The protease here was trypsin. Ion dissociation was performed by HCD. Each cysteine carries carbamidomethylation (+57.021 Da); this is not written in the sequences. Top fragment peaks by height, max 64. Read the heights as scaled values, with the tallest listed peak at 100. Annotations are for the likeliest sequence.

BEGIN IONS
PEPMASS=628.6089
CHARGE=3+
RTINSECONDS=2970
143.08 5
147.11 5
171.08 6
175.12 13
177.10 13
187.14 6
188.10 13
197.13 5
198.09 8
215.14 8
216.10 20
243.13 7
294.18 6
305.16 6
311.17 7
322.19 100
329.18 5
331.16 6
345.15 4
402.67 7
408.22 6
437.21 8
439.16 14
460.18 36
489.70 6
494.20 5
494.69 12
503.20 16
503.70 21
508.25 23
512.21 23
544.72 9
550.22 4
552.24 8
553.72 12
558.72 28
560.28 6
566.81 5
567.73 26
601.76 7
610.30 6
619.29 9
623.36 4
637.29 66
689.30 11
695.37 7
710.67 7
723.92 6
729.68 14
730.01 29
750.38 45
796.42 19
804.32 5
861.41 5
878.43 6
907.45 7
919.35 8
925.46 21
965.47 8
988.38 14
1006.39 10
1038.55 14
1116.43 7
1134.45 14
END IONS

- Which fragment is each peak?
  y2 = 322.19; y5 = 637.29; y6 = 750.38; b8++ = 460.18; b10-H2O++ = 558.72; b10++ = 567.73; y4 = 508.25; b9++ = 503.70; internal-SQ = 216.10; b9-H2O = 988.38; b10 = 1134.45; internal-SQ-CO = 188.10; y1 = 175.12; b9-H2O++ = 494.69; b9 = 1006.39; y5-H2O = 619.29; y3 = 437.21; internal-SQ-H2O = 198.09; y8 = 965.47; internal-IE-CO = 215.14; b8 = 919.35; internal-SQI-H2O = 311.17; b7++ = 402.67; internal-IE = 243.13; b10-H2O = 1116.43; y2-NH3 = 305.16; y7 = 878.43; y7-NH3 = 861.41; b7 = 804.32; internal-SQI = 329.18

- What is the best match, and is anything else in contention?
  1. [Carbamyl]-SGDHLHNDSQIEADFR | probable, 90%

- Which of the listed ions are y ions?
  y1, y2, y3, y4, y5, y6, y7 and y8.

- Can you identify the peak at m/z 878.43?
  m/z 878.43: y7, the last 7 residues (QIEADFR), charge 1+.